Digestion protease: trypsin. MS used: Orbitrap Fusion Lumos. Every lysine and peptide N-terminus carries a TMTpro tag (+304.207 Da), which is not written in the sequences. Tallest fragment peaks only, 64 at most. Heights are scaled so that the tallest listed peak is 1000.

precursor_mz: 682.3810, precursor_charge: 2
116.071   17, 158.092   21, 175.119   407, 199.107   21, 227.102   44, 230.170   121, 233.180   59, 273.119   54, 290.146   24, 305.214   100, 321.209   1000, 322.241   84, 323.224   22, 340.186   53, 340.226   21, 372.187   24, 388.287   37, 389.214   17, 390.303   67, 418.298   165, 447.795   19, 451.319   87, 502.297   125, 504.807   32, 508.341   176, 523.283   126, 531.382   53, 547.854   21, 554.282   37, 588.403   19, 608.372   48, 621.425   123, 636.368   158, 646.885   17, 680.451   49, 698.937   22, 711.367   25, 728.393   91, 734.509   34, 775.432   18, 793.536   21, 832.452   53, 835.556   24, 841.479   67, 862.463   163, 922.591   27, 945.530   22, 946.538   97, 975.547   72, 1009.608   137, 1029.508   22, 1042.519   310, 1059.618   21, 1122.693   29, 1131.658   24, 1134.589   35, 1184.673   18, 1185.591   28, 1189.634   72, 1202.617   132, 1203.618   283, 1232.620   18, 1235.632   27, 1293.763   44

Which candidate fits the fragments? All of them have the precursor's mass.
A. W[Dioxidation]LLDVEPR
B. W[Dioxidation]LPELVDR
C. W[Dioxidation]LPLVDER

Answer: B
The b and y ions that match come to 6 for A, 11 for B and 6 for C.

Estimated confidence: highly likely, 90%
Peak annotations: y1 +R = 175.119, y2 +D = 290.146, y3 +V = 389.214, y4 +L = 502.297, y6 +PE = 728.393, y7 +L = 841.479, b1 +W[Dioxidation] = 523.283, b2 +L = 636.368, b4 +PE = 862.463, b5 +L = 975.547, b7 +VD = 1189.634, y1-NH3 = 158.092, y2-NH3 = 273.119, y3-NH3 = 372.187, y6-NH3 = 711.367, a2 = 608.372, int LPE = 340.186, int PELVD = 554.282, whole tag = 305.214